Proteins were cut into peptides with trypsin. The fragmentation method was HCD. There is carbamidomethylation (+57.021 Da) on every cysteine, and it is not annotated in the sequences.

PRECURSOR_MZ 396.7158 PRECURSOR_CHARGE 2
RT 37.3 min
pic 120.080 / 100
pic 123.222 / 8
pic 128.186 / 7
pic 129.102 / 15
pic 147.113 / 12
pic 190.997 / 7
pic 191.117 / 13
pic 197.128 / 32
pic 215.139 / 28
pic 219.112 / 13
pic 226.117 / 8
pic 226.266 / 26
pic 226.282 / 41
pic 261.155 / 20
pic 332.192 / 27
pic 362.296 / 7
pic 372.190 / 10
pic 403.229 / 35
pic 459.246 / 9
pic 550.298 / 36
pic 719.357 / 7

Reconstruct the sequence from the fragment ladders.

For precursor m/z 396.7158 and charge 2+: neutral mass 791.417 Da.

With water plus a proton (19.018) as the starting point, the y ladder from the C-terminus reads:
y1 147.113: +128.095 = K
y2 261.155: +114.042 = N
y3 332.192: +71.037 = A
y4 403.229: +71.037 = A
y5 550.298: +147.069 = F
Beyond the last y ion, up to the whole peptide (MH+): 242.13 = a gap consistent with E + L/I, or K + N

Sequence with mass gaps: [242.13 Da]FAANK.

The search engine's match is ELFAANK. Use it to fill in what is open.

242.13 = EL (calculated 242.127)
The peptide's calculated mass is 791.418 Da.

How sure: 99%
Labelled peaks: immonium F at 120.08 | y1-H2O at 129.10 | y1 at 147.11 | internal-FA-CO at 191.12 | a2 at 215.14 | internal-FA at 219.11 | y2 at 261.16 | y3 at 332.19 | b3-H2O at 372.19 | y4 at 403.23 | y5 at 550.30